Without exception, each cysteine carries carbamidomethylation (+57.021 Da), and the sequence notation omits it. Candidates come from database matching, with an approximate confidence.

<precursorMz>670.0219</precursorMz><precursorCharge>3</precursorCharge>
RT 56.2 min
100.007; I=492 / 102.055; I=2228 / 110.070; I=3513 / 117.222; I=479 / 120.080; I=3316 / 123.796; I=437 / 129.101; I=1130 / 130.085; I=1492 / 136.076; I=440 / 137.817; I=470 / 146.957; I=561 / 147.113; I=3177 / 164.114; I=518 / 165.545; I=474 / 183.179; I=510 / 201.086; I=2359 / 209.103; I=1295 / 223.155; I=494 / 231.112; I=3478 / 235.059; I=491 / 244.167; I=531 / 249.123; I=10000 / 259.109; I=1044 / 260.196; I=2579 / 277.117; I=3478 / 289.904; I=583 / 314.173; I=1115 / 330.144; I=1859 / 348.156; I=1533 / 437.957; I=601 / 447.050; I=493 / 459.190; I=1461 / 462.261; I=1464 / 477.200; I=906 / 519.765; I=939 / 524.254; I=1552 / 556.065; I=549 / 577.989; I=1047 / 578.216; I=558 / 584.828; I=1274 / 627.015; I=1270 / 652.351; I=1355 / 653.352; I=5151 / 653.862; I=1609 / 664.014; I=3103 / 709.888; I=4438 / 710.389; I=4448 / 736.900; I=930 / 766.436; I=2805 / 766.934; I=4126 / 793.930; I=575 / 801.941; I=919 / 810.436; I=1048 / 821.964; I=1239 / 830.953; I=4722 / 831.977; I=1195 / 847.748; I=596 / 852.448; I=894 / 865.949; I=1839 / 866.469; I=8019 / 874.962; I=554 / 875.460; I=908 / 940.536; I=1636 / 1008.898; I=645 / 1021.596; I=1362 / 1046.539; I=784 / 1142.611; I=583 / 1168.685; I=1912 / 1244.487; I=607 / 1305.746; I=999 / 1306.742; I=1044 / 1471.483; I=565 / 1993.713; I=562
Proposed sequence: Q[+0.9840]FAEILHFTLRFDELK
Confidence: possible
Next best: EFAEILHFTLRFDELK, possible
The evidence is split between these peptides.
What each peak is, assuming the first:
147.113 → y1
260.196 → y2
584.828 → y9++
653.352 → y10++
709.888 → y11++
766.436 → y12++
830.953 → y13++
866.469 → y14++
577.989 → y14+++
277.117 → b2
348.156 → b3
477.200 → b4
129.101 → y1-H2O
130.085 → y1-NH3
821.964 → y13-H2O++
259.109 → b2-H2O
330.144 → b3-H2O
459.190 → b4-H2O
102.055 → a1
249.123 → a2
664.014 → prec-H2O+++
201.086 → AE internal
314.173 → AEI internal
110.070 → H immonium
120.080 → F immonium
710.389 → y11++ isotope
766.934 → y12++ isotope

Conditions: Species sampled: Homo sapiens. The peptides result from digestion with trypsin. Fragmentation: HCD.